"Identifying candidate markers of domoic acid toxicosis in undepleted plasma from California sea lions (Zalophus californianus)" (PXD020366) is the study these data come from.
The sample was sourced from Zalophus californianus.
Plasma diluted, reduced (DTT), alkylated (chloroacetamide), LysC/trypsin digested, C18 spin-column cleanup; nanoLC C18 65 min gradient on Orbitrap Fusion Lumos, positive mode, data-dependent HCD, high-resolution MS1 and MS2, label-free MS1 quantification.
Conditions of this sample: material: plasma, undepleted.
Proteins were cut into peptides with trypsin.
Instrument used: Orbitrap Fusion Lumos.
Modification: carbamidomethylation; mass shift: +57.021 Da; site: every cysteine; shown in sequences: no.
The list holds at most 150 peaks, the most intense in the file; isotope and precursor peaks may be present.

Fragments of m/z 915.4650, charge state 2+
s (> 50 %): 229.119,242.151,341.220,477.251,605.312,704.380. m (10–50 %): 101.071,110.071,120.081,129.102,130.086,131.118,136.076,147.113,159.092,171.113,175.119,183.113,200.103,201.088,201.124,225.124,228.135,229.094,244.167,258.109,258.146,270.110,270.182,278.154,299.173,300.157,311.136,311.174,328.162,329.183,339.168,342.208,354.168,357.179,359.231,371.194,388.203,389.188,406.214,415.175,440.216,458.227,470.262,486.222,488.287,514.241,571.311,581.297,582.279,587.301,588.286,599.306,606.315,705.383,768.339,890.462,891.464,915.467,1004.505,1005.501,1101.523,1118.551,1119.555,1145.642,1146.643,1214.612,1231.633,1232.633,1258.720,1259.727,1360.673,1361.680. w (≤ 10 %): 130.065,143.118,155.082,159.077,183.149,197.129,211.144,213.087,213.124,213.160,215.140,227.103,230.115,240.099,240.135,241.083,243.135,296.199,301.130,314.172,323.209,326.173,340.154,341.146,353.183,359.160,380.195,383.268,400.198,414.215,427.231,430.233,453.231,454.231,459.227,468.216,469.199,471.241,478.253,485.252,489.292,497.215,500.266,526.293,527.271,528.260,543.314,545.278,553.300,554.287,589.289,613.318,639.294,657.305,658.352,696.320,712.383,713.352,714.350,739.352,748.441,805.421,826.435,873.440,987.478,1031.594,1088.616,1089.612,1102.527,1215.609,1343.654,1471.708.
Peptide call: LDLQELNNWVQAQMK
How sure: 0.99
Molecular formula: C80H128N22O25S
Theoretical neutral mass: 1828.9142 Da
Precursor error: +0.7 ppm
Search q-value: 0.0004
From protein: Pigment epithelium-derived factor (SERPINF1, A0A6J2FNH8)
Location: 175-189
Protein's organism: Zalophus californianus
Observed mass: 1828.915 Da
Order not fixed by the main ion series: L1-D2
Peak annotations: imm Q at 101.071, y1-18 at 129.102, y1-17 at 130.086, y1 at 147.113, imm W at 159.092, int QA at 200.103, a2 at 201.124, int EL-28 at 215.140, int EL-18 at 225.124, int LN at 228.135, int NN at 229.094, b2 at 229.119, int QE-28 at 230.115, int QE-18 at 240.099, int LQ at 242.151, int EL at 243.135, int QE at 258.109, y2 at 278.154, int VQA at 299.173, int NW at 301.130, int QAQ at 328.162, b3 at 342.208, int LQE-18 at 353.183, int DLQ at 357.179, int LQE at 371.194, y3-18 at 388.203, y3-17 at 389.188, int NWV at 400.198, y3 at 406.214, int WVQ at 414.215, int NNW at 415.175, int VQAQ at 427.231, b4-17 at 453.231, b4 at 470.262, y4 at 477.251, y4 M+1 at 478.253, int WVQA at 485.252, int DLQE at 486.222, int NNWV at 514.241, int LNNW at 528.260, a5 at 571.311, b5-18 at 581.297, b5-17 at 582.279, y5-17 at 588.286, y5-17 M+1 at 589.289, b5 at 599.306, y5 at 605.312, y5 M+1 at 606.315, y6 at 704.380, y6 M+1 at 705.383, b7 at 826.435, y7-17 at 873.440, y7 at 890.462, y7 M+1 at 891.464, precursor^2 at 915.467, y8-17 at 987.478, y8 at 1004.505, y8 M+1 at 1005.501, y9-17 at 1101.523, y9-17 M+1 at 1102.527, y9 at 1118.551, y9 M+1 at 1119.555, y10-17 at 1214.612, y10-17 M+1 at 1215.609, y10 at 1231.633, y10 M+1 at 1232.633, y11-17 at 1343.654, y11 at 1360.673, y11 M+1 at 1361.680, y12-17 at 1471.708